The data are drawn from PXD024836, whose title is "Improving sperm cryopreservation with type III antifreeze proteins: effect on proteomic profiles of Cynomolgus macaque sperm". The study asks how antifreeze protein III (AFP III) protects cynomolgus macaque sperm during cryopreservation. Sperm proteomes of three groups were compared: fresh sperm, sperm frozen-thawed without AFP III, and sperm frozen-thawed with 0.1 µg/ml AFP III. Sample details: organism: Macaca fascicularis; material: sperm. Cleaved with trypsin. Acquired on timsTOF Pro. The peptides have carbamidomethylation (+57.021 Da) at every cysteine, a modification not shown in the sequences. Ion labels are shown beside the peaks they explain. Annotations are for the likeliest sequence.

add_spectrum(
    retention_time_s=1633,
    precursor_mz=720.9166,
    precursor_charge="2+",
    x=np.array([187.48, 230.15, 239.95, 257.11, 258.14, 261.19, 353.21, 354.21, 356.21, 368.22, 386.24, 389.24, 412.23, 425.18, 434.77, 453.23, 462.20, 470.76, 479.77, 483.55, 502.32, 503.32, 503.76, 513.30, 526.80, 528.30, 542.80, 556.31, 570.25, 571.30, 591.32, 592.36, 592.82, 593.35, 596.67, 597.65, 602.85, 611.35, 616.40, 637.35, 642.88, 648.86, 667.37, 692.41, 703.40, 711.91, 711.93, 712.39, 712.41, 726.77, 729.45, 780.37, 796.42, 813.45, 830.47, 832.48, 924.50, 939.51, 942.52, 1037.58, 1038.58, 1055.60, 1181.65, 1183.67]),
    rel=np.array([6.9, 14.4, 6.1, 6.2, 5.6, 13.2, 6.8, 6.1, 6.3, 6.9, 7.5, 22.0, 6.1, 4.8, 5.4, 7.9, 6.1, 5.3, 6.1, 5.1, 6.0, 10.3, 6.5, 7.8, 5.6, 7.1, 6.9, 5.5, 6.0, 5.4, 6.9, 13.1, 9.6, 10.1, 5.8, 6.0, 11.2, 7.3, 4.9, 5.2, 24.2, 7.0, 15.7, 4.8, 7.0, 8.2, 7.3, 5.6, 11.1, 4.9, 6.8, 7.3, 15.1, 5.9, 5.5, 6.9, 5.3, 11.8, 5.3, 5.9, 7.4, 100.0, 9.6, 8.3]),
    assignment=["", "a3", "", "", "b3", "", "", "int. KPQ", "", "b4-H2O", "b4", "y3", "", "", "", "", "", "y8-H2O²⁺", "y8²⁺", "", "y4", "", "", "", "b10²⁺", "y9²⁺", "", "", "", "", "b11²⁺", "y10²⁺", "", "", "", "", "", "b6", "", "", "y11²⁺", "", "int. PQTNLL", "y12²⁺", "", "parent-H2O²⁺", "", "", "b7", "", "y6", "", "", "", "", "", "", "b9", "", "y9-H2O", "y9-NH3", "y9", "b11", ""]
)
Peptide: GVTKPQTNLLELK (0.99)
Elemental formula: C64H113N17O20
Precursor mass error: -11.2 ppm
Share of listed intensity explained: 54%
Backbone bonds with an ion: 10 of 12
Peptide ends: one end was not made by the enzyme
Order taken from the database: N8-L9, L12-K13